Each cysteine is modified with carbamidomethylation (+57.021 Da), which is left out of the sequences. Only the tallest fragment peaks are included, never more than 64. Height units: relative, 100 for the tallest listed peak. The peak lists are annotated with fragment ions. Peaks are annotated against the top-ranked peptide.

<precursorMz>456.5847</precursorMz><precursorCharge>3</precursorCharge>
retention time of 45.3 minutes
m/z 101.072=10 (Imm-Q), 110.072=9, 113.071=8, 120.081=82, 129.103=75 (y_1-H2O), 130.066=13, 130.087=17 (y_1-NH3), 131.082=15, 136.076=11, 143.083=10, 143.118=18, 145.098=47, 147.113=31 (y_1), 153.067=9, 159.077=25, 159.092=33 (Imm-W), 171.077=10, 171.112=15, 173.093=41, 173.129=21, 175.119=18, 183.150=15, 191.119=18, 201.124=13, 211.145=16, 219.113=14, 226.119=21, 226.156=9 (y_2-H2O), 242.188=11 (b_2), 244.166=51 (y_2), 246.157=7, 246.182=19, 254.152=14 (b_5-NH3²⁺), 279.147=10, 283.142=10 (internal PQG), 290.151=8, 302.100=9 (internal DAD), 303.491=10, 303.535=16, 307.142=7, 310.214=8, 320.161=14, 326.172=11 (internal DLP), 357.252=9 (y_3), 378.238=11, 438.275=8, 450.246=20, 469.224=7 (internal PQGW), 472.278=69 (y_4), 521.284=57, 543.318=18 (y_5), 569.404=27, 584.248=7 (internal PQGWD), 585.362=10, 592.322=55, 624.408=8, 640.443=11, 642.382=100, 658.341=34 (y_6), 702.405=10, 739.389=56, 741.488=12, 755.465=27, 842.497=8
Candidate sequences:
  KLPQGWDADLPK 99%
Mods: none
Chemical formula: C63H98N16O18
Precursor error: +5.7 ppm
Explained intensity: 31%
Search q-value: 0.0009
From protein: Transketolase (tkt, A0ABT6TK61)
Measured neutral mass: 1366.732 Da

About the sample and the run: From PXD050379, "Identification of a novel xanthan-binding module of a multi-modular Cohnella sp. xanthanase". The sample material stems from Cohnella sp. Conditions of this sample: strain: 56 VKM B-36720; genome: JAZDQE000000000; material: culture supernatant (secretome); extract: in-gel tryptic digest. Digestion enzyme: trypsin. Setup: Q Exactive HF, HCD.